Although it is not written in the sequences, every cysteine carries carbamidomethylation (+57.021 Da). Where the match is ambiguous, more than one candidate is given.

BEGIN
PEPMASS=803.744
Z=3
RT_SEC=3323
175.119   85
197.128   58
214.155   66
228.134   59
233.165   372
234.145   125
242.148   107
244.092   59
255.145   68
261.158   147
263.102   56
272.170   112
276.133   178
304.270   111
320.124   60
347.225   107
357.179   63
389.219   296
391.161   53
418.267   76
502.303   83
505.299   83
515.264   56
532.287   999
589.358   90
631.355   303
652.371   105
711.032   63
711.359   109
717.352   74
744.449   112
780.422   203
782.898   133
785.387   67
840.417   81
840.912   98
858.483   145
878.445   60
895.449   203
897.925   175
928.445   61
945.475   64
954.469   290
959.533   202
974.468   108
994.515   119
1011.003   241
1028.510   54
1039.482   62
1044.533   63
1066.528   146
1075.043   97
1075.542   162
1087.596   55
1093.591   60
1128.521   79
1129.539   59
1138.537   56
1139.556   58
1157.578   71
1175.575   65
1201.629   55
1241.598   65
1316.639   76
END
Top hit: LFQLLDDAREDVVDGAFSALSK
ID confidence: secure
Calculated monoisotopic mass: 2408.2224 Da
Protein's organism: Toxoplasma gondii
Residues the ladder does not order: L1-F2, A8-E10, G15-A16, S21-K22
Interpreted peaks:
ion	m/z
internal-QL-CO	214.16
a2+	233.17
y2+	234.15
internal-QL	242.15
internal-DGA	244.09
b2+	261.16
internal-FQ	276.13
y3+	347.23
b3+	389.22
internal-DGAF	391.16
y4+	418.27
b4+	502.30
y5+	505.30
y6+	652.37
y8+	780.42
y15++	782.90
y16++	840.42
y16++ isotope	840.91
y9+	895.45
y17++	897.93
y18-H2O++	945.48
y18++	954.47
y10+	994.52
y19++	1011.00
y20-NH3++	1066.53
y20++	1075.04
y20++ isotope	1075.54
y11+	1093.59
y21-H2O++	1139.56
b10+	1201.63
b11+	1316.64

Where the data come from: Material from Toxoplasma gondii GT1 was analysed. Experimental condition: material: tachyzoites. Peptides were produced with trypsin as the protease. The mass spectrometer used for acquisition was Q Exactive.